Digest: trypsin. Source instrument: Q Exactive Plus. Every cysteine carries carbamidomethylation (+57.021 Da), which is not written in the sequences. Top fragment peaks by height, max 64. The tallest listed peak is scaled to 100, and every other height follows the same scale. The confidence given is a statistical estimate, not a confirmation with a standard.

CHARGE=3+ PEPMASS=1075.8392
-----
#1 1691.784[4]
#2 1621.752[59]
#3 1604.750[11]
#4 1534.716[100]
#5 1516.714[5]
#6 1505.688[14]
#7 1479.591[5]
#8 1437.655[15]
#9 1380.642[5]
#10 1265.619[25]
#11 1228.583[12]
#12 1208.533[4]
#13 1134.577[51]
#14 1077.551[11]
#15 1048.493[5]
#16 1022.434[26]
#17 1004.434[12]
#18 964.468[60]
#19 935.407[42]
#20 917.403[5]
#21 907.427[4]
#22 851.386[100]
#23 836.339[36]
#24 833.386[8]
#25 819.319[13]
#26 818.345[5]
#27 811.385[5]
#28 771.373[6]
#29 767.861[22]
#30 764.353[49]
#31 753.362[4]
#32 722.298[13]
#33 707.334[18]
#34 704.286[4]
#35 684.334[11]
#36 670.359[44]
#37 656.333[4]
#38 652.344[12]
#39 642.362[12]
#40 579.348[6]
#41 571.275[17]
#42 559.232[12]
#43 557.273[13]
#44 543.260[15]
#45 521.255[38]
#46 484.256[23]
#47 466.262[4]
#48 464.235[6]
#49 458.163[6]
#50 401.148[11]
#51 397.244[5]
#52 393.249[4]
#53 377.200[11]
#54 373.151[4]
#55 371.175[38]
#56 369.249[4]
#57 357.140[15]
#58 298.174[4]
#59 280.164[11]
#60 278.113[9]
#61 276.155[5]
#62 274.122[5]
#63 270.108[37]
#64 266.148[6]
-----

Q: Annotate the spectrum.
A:
ion	m/z
y2	276.16
y3	377.20
y4	464.24
y5	521.26
y6	707.33
y7	764.35
y8	851.39
y9	964.47
y10	1077.55
y11	1134.58
y12	1265.62
y13	1380.64
y14	1437.66
y15	1534.72
y15^2	767.86
y16	1621.75
y16^2	811.39
b4	397.24
b5	557.27
b6	670.36
b12	1228.58
b14	1505.69
b15	1604.75
b16	1691.78
y8-18	833.39
y15-18	1516.71
b3-18	266.15
b6-18	652.34
a4	369.25
a6	642.36
int PGD	270.11
int IC	274.12
int YN	278.11
int SPI-18	280.16
int SPI	298.17
int SPGD	357.14
int PIC	371.18
int PGDM	401.15
int PICL	484.26
int PGTSSE	559.23

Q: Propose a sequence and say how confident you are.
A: VSPICLPGTSSEYNVSPGDMGLISGWGSTEK (confident, 99%)

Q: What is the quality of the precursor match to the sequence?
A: The calculated m/z equals 1075.8408; accordingly, the error equals -1.5 ppm.

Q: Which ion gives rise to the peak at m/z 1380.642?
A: At m/z 1380.642 the ion is y13, which denotes the last 13 residues (DMGLISGWGSTEK), charge 1+.

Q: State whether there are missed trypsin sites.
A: Missed sites: 0.

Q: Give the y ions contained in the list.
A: y2, y3, y4, y5, y6, y7, y8, y9, y10, y11, y12, y13, y14, y15 and y16.